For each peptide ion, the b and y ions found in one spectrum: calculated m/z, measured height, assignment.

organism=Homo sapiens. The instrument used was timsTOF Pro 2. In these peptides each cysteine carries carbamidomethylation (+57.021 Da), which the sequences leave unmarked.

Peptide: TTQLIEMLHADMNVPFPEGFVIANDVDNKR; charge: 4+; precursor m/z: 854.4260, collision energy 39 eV
{331.161, 100} = b3
{430.715, 70} = y7^2
{444.245, 70} = b4
{522.775, 83} = y9^2
{532.284, 82} = y4
{572.309, 76} = y10^2
{674.354, 43} = y12^2
{749.855, 53} = b13^2
{787.402, 77} = y14^2
{799.389, 95} = b14^2
{847.916, 48} = b15^2
{860.422, 44} = y7
{909.463, 87} = y16^2
{930.496, 10} = b8
{931.459, 50} = y8
{1034.498, 47} = b18^2
{1044.543, 57} = y9
{1143.612, 59} = y10
{1174.571, 71} = y21^2
{1499.720, 10} = b27^2
{1573.797, 25} = y14
{1597.771, 45} = b14

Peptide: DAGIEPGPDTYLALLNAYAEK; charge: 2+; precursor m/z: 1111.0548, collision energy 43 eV
{244.093, 100} = b3
{276.155, 53} = y2
{347.193, 15} = y3
{357.177, 69} = b4
{486.219, 45} = b5
{510.256, 32} = y4
{581.293, 24} = y5
{583.272, 99} = b6
{640.294, 69} = b7
{695.336, 61} = y6
{737.346, 43} = b8
{808.420, 50} = y7
{921.504, 7} = y8
{992.541, 41} = y9
{1105.625, 32} = y10
{1116.484, 21} = b11
{1229.568, 16} = b12
{1413.690, 39} = b14

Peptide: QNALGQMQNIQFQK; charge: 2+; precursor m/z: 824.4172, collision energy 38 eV
{243.109, 59} = b2
{275.171, 69} = y2
{314.146, 100} = b3
{422.240, 53} = y3
{427.230, 79} = b4
{484.251, 74} = b5
{550.298, 34} = y4
{612.310, 6} = b6
{663.382, 34} = y5
{743.350, 72} = b7
{777.425, 41} = y6
{871.409, 14} = b8
{905.484, 36} = y7
{985.452, 28} = b9
{1036.524, 35} = y8
{1164.583, 30} = y9
{1221.604, 32} = y10
{1334.688, 41} = y11
{1405.726, 35} = y12

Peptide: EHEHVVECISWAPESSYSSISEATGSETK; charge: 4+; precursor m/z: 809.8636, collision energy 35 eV
{430.698, 60} = b7^2
{464.235, 45} = y4
{510.714, 58} = b8^2
{521.257, 40} = y5
{567.256, 67} = b9^2
{610.772, 79} = b10^2
{622.304, 88} = y6
{632.279, 54} = b5
{693.341, 37} = y7
{703.812, 8} = b11^2
{731.347, 27} = b6
{739.330, 100} = b12^2
{822.384, 7} = y8
{852.378, 32} = b14^2
{860.390, 17} = b7
{880.397, 32} = y17^2
{909.416, 30} = y9
{939.410, 14} = b16^2
{1008.955, 53} = y19^2
{1020.420, 44} = b8
{1022.500, 44} = y10
{1052.471, 27} = y20^2
{1109.532, 49} = y11
{1133.504, 23} = b9
{1196.564, 15} = y12
{1220.536, 7} = b10
{1308.071, 38} = b23^2
{1446.659, 33} = y14

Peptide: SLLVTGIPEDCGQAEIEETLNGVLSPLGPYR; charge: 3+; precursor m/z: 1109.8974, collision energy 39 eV
{435.235, 100} = y3
{492.257, 67} = y4
{571.345, 51} = b6
{684.429, 23} = b7
{702.393, 75} = y6
{789.425, 61} = y7
{822.933, 62} = y15^2
{902.509, 78} = y8
{1058.599, 45} = y10
{1322.632, 85} = y24^2

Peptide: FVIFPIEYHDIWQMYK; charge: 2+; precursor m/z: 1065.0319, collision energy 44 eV
{247.144, 93} = b2
{360.228, 98} = b3
{441.217, 76} = y3
{507.297, 100} = b4
{755.354, 90} = y5
{983.466, 67} = y7
{1120.524, 64} = y8
{1261.625, 93} = b10
{1283.588, 50} = y9

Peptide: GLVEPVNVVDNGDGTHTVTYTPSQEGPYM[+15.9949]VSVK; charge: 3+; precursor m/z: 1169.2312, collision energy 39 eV
{270.181, 100} = b3
{399.224, 37} = b4
{595.345, 57} = b6
{669.324, 34} = y12^2
{808.456, 50} = b8
{852.913, 53} = b17^2
{896.455, 48} = y8
{902.447, 76} = b18^2
{907.525, 47} = b9
{1034.503, 73} = b20^2
{1085.027, 26} = b21^2
{1099.525, 83} = y20^2
{1177.069, 58} = b23^2
{1193.616, 55} = b12
{1240.588, 9} = y11
{1308.643, 40} = b13
{1334.130, 65} = b26^2
{1337.641, 12} = y12
{1438.688, 73} = y13
{1554.235, 53} = y29^2
{1618.756, 11} = y30^2

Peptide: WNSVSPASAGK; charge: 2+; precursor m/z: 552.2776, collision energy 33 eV
{301.130, 35} = b2
{362.203, 30} = y4
{530.293, 54} = y6
{617.325, 42} = y7
{716.394, 16} = y8
{803.426, 100} = y9
{829.384, 38} = b8
{900.421, 47} = b9
{917.469, 21} = y10

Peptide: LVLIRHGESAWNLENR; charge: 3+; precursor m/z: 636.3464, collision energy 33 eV
{213.160, 12} = b2
{289.162, 19} = y2
{326.244, 8} = b3
{395.258, 15} = b7^2
{416.209, 36} = y6^2
{418.204, 36} = y3
{459.780, 17} = b8^2
{495.244, 20} = y8^2
{503.296, 16} = b9^2
{531.289, 26} = y4
{538.814, 17} = b10^2
{595.429, 19} = b5
{631.854, 17} = b11^2
{645.331, 42} = y5
{656.805, 26} = y11^2
{688.875, 27} = b12^2
{732.488, 19} = b6
{734.856, 29} = y12^2
{745.417, 15} = b13^2
{789.509, 2} = b7
{791.398, 37} = y13^2
{809.939, 17} = b14^2
{831.411, 38} = y6
{847.940, 100} = y14^2
{866.960, 14} = b15^2
{897.474, 18} = y15^2
{902.448, 17} = y7
{918.552, 4} = b8
{989.480, 18} = y8
{1005.584, 4} = b9
{1076.621, 15} = b10
{1118.522, 20} = y9
{1175.544, 12} = y10
{1262.700, 8} = b11
{1312.603, 5} = y11

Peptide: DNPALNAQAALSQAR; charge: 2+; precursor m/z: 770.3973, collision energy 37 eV
{230.077, 67} = b2
{246.156, 30} = y2
{327.130, 38} = b3
{374.215, 68} = y3
{398.167, 77} = b4
{461.247, 59} = y4
{511.251, 73} = b5
{574.331, 46} = y5
{645.368, 43} = y6
{696.331, 60} = b7
{716.405, 93} = y7
{824.390, 31} = b8
{844.464, 99} = y8
{895.427, 42} = b9
{915.501, 41} = y9
{1029.544, 100} = y10
{1142.628, 28} = y11
{1213.665, 45} = y12
{1310.718, 7} = y13

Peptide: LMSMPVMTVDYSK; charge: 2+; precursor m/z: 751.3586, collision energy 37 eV
{245.132, 72} = b2
{332.164, 56} = b3
{397.208, 100} = y3
{463.204, 36} = b4
{512.235, 71} = y4
{560.257, 49} = b5
{611.304, 38} = y5
{712.351, 36} = y6
{790.366, 43} = b7
{843.392, 63} = y7
{942.460, 42} = y8
{1039.513, 68} = y9
{1170.553, 45} = y10
{1257.585, 56} = y11

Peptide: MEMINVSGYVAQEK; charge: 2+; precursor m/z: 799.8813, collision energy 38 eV
{261.090, 73} = b2
{392.131, 35} = b3
{404.214, 41} = y3
{475.251, 43} = y4
{505.215, 41} = b4
{574.320, 30} = y5
{619.258, 23} = b5
{718.326, 7} = b6
{737.383, 23} = y6
{794.404, 31} = y7
{805.358, 17} = b7
{881.436, 100} = y8
{980.505, 21} = y9
{1025.443, 21} = b9
{1094.548, 32} = y10
{1124.511, 27} = b10
{1207.632, 14} = y11
{1338.672, 18} = y12
{1467.715, 14} = y13

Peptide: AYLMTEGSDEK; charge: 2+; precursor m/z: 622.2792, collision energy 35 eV
{276.155, 93} = y2
{348.192, 100} = b3
{391.182, 72} = y3
{478.214, 87} = y4
{535.236, 79} = y5
{664.278, 68} = y6
{765.326, 53} = y7
{766.344, 49} = b7
{896.367, 92} = y8
{1009.451, 55} = y9
{1172.514, 19} = y10